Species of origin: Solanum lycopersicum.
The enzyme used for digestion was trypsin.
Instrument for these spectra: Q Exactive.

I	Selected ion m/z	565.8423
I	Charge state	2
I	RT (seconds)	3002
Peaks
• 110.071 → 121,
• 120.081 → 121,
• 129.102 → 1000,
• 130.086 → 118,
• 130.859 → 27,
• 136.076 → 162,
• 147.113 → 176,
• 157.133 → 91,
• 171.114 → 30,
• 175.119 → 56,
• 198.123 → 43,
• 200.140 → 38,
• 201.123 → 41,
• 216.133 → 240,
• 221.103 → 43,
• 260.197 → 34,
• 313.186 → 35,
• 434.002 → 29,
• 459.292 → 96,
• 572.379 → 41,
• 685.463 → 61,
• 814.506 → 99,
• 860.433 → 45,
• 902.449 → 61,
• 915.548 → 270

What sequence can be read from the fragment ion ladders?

Neutral mass 1129.670 Da (precursor m/z 565.8423, 2+).

y ladder as read from the C-terminus, with water plus a proton (19.018) as the base:
y1 147.113: +128.095 = K
y2 260.197: +113.084 = L/I
y4 459.292: +199.095 = a gap that fits A + Q (order open)
y5 572.379: +113.087 = L/I
y6 685.463: +113.084 = L/I
y7 814.506: +129.043 = E
y8 915.548: +101.042 = T
Between the last y ion and the whole peptide (MH+): 215.13 = a gap that fits K + S (order open)

Putting the steps together: (215.13 Da)TELL(199.095 Da)LK. This is not a full sequence. Mass does not tell L from I, so L stands for either.

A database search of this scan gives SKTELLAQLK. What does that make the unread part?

215.13 = SK (calculated 215.127)
199.095 = AQ (calculated 199.096)
The whole peptide comes to 1129.671 Da, against 1129.670 measured.

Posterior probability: 99%
Assignments: y1-H2O 129.102 | y1-NH3 130.086 | y1 147.113 | b2-H2O 198.123 | b2 216.133 | y2 260.197 | internal LAQ 313.186 | y4 459.292 | y5 572.379 | y6 685.463 | y7 814.506 | y8 915.548